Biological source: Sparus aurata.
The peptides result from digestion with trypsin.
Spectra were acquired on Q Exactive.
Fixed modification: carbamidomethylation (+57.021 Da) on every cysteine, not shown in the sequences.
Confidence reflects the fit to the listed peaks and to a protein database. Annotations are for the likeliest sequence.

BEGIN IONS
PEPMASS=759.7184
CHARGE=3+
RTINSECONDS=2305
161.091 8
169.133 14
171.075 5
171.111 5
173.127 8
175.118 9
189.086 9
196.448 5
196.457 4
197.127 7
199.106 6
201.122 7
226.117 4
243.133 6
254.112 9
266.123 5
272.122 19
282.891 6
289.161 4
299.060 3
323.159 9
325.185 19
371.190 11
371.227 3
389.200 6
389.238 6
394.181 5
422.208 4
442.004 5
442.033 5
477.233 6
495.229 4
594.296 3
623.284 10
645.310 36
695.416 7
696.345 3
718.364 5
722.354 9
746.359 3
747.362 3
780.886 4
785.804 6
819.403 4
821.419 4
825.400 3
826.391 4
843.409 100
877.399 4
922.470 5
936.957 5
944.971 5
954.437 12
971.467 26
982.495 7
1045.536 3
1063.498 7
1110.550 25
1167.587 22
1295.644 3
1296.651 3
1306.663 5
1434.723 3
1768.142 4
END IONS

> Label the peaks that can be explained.
| m/z | ion |
|---|---|
| 843.41 | y(7) |
| 645.31 | y(5) |
| 971.47 | y(8) |
| 1110.55 | b(10) |
| 1167.59 | y(10) |
| 325.19 | int(QPV) |
| 272.12 | b(3)-H2O |
| 169.13 | int(PV-CO) |
| 954.44 | y(8)-NH3 |
| 371.19 | b(4)-H2O |
| 323.16 | y(5)++ |
| 189.09 | b(2) |
| 175.12 | y(1) |
| 173.13 | int(TV-CO) |
| 161.09 | a(2) |
| 197.13 | int(PV) |
| 201.12 | int(TV) |
| 982.50 | b(9) |
| 389.20 | b(4) |
| 477.23 | y(8)-H2O++ |
| 199.11 | int(PT) |
| 171.11 | int(PT-CO) |
| 394.18 | int(QHQ) |
| 944.97 | y(16)++ |
| 1306.66 | b(12) |
| 266.12 | y(4)-NH3++ |
| 171.08 | b(2)-H2O |
| 422.21 | y(7)++ |
| 289.16 | y(2) |
| 780.89 | y(13)++ |
| 226.12 | int(QP) |
| 495.23 | int(TQHQ) |
| 825.40 | y(7)-H2O |
| 1296.65 | y(11) M+1 |
| 1295.64 | y(11) |
| 1434.72 | b(13) |
| 746.36 | y(6) |

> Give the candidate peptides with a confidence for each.
TSTVVTQHQQPVQPTPMQNR
Confidence: confident